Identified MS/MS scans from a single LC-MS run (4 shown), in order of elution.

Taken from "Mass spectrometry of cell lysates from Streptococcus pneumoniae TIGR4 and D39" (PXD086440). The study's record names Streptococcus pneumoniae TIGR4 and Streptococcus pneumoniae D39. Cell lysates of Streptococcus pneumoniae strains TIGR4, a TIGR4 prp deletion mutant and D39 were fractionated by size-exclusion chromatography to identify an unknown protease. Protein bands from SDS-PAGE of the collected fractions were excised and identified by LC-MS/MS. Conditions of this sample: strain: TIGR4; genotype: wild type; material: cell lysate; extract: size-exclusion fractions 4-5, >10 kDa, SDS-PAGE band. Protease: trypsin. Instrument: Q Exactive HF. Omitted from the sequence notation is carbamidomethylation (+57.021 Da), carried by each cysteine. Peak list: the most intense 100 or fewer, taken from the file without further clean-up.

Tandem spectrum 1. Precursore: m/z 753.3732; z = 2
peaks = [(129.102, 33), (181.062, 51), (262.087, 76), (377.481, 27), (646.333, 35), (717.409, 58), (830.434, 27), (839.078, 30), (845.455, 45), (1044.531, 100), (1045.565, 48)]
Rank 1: NM[Oxidation]SIAQQADEVRK [probable, 90%]
Precursor error: +1.0 ppm; Bond coverage: 3 of 12
Assignments:
  845.46 y7
  1044.53 y9 +AQ
  262.09 b2 +NM[Oxidation]
  129.10 y1-H2O

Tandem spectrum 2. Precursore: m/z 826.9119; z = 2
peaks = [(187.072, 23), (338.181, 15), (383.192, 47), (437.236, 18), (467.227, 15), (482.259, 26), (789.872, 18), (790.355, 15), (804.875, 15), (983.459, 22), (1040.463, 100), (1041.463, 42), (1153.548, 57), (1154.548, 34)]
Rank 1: GELTVIGATTQDEYR [probable, 90%]
Precursor error: +2.4 ppm; Bond coverage: 6 of 14
Assignments:
  338.18 y2 +YR
  467.23 y3 +E
  983.46 y8
  1040.46 y9 +G
  1153.55 y10 +I
  187.07 b2 +GE
  789.87 y14-NH3++
  383.19 b4-H2O
  482.26 b5-H2O
  1041.46 y9 13C
  1154.55 y10 13C

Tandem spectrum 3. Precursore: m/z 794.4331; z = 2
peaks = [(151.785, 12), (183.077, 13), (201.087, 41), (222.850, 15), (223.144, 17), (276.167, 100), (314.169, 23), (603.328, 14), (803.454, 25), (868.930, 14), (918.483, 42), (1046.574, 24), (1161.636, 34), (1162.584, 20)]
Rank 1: EALLDKDTVVLDTR [probable, 90%]
Precursor error: +0.1 ppm; Bond coverage: 6 of 13
Assignments:
  276.17 y2 +TR
  803.45 y7
  918.48 y8 +D
  1046.57 y9 +K
  201.09 b2 +EA
  314.17 b3 +L
  183.08 b2-H2O

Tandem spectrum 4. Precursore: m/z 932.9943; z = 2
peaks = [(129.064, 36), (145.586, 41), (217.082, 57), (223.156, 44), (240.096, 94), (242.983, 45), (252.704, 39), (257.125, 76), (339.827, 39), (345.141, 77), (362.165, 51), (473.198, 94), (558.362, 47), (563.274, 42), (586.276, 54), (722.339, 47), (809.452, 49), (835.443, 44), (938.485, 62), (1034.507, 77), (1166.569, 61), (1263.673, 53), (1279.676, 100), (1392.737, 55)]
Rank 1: SEQQILDIENHIQAVK [probable, 90%]
Precursor error: +2.7 ppm; Bond coverage: 7 of 15
Assignments:
  558.36 y5
  809.45 y7 +NH
  938.49 y8 +E
  1279.68 y11 +LDI
  217.08 b2 +SE
  345.14 b3 +Q
  473.20 b4 +Q
  586.28 b5 +I